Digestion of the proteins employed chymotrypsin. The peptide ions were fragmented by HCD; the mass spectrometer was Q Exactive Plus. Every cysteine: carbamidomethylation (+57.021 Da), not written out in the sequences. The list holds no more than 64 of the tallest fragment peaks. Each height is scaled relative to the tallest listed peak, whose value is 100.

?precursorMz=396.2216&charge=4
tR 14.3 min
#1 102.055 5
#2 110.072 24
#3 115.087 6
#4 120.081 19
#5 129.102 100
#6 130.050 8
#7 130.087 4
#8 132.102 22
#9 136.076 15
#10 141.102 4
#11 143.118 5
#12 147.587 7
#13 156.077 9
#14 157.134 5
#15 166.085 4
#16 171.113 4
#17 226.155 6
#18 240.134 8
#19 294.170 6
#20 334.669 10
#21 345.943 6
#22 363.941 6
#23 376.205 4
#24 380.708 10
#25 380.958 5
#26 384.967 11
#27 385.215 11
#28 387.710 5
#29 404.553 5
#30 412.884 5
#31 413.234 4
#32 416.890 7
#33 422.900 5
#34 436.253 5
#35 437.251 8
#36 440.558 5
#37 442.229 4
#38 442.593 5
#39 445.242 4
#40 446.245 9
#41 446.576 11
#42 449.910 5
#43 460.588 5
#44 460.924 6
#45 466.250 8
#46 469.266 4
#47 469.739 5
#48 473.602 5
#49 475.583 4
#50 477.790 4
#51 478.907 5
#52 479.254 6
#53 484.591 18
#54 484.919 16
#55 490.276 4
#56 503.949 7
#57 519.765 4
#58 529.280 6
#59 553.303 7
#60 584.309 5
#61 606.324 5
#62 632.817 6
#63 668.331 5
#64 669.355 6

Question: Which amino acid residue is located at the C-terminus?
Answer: The residue is leucine or isoleucine (L/I).

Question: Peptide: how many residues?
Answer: The peptide has 13 residues.

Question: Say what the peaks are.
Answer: {"y1 +L": 132.102, "b2 +RH": 294.170, "b2²⁺": 147.587, "b4 +MK": 553.303, "b5 +D": 668.331, "b5²⁺": 334.669, "b8²⁺ +QNK": 519.765, "b11³⁺ +KVA": 446.245, "H immonium": 110.072, "b11³⁺ iso1": 446.576}

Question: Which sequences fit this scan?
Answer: RHMKDQNKKVANL
Conf.: 0.99
Competing matches: none in contention

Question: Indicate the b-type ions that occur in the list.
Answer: b2, b4, b5, b8 and b11.

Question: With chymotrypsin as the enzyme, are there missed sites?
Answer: No, none.

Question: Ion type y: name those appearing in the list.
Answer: y1.

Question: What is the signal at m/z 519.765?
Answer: m/z: 519.765 | Ion: b8²⁺ | Description: the first 8 residues (RHMKDQNK), charge 2+